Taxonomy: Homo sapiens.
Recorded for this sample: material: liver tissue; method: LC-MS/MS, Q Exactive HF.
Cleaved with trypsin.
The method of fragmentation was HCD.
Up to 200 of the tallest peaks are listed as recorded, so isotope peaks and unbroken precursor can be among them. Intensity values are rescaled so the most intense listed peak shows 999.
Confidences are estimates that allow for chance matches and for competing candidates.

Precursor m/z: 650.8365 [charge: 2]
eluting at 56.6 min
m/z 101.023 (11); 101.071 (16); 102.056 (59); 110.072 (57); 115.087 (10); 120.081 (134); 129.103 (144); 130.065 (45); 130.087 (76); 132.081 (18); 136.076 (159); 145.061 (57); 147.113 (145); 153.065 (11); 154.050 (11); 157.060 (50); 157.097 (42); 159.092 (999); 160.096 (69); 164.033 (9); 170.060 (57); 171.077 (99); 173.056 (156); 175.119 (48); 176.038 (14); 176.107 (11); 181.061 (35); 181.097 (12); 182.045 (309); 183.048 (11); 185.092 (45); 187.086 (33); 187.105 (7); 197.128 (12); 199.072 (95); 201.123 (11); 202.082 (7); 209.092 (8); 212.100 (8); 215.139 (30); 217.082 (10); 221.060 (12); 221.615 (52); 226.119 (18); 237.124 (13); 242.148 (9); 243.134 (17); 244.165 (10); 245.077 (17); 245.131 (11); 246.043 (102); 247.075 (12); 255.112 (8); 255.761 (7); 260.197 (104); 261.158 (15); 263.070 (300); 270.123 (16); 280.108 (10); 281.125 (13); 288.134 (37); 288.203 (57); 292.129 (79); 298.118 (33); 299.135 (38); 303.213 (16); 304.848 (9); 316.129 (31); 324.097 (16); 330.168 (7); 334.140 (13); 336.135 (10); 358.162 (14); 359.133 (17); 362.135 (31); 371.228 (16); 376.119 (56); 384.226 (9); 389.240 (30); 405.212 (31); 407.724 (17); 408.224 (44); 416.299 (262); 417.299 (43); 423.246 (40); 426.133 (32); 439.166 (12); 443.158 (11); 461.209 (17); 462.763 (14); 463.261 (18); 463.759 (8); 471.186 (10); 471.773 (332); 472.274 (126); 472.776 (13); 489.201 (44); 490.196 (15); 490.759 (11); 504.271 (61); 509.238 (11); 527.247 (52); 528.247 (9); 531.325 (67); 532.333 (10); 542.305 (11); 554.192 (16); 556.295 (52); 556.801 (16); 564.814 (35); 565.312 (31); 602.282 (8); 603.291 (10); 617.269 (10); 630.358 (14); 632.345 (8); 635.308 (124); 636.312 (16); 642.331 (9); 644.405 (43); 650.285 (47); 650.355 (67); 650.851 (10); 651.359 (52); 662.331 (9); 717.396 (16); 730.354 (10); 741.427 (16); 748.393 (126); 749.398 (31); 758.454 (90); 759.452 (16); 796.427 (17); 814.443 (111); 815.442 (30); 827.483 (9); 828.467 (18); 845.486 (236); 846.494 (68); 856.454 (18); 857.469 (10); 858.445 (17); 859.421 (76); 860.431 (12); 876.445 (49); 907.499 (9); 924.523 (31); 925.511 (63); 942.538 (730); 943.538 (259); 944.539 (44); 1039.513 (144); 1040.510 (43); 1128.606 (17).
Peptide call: (carb)-EWPSNLDLRK (very strong)
PTMs: carbamylation on the N-terminus | Calculated mass: 1299.6571 Da | Intensity explained: 54% | Bond coverage: 9 of 9 | Protein: Carbamoyl-phosphate synthase [ammonia], mitochondrial (CPS1, P31327) | Position in protein: 832-841
Ions assigned: immonium E (102.056) | y1-18 (129.103) | y1-17 (130.087) | a1 (145.061) | y1 (147.113) | internal PS-28 (157.097) | immonium W (159.092) | immonium W+i (160.096) | b1 (173.056) | internal PS (185.092) | internal SN (202.082) | internal PSN-18 (281.125) | internal PSN (299.135) | y2 (303.213) | b2 (359.133) | y3 (416.299) | y3+i (417.299) | y7(2+) (423.246) | y8-18(2+) (462.763) | y8-17(2+) (463.261) | y8-17(2+)+i (463.759) | y8(2+) (471.773) | y8(2+)+i (472.274) | y8(2+)+2i (472.776) | internal PSNLD (527.247) | internal PSNLD+i (528.247) | y4 (531.325) | y4+i (532.333) | y9-17(2+) (556.295) | y9-17(2+)+i (556.801) | y9(2+) (564.814) | y9(2+)+i (565.312) | y5 (644.405) | y6-17 (741.427) | y6 (758.454) | y6+i (759.452) | y7-17 (828.467) | y7 (845.486) | y7+i (846.494) | y8-18 (924.523) | y8-17 (925.511) | y8 (942.538) | y8+i (943.538) | y8+2i (944.539)